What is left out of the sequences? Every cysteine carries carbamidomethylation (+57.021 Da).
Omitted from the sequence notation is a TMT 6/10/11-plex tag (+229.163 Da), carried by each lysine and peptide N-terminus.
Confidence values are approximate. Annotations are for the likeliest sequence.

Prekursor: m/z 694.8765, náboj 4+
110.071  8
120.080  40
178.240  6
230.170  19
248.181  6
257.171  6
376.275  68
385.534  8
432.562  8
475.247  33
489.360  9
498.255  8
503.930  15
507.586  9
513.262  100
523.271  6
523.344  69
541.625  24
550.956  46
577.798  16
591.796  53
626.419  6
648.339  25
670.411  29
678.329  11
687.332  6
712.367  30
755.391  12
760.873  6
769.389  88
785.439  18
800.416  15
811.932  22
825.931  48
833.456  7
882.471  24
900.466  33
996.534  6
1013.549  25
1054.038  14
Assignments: 376.275 y1, 523.344 y2, 670.411 y3, 785.439 y4, 900.466 y5, 1013.549 y6, 678.329 b4, 523.271 b7^2, 591.796 b8^2, 648.339 b9^2, 432.562 b9^3, 712.367 b10^2, 475.247 b10^3, 769.389 b11^2, 513.262 b11^3, 825.931 b12^2, 550.956 b12^3, 882.471 b13^2, 996.534 b15^2, 1054.038 b16^2, 760.873 b11-NH3^2, 110.071 imm. H, 120.080 imm. F, 230.170 cleaved tag
Possible identities: {"DAFDRNPHLQNLLLDDFFK": "99%"}
PTMs: only the fixed ones; Molecular formula: C122[13C]8H196N30[15N]2O35; Monoisotopic mass: 2775.4750 Da; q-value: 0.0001; From protein: 6-phosphogluconate dehydrogenase, decarboxylating (PGD, A0ABI8A0Y7); Residues: 378-396; Order taken from the database: D1-D4, R5-P7

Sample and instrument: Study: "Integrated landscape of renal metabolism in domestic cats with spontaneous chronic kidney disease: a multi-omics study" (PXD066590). Species of origin: Felis catus. Enzymatic digestion was performed using trypsin. Instrument used: Orbitrap Fusion Lumos.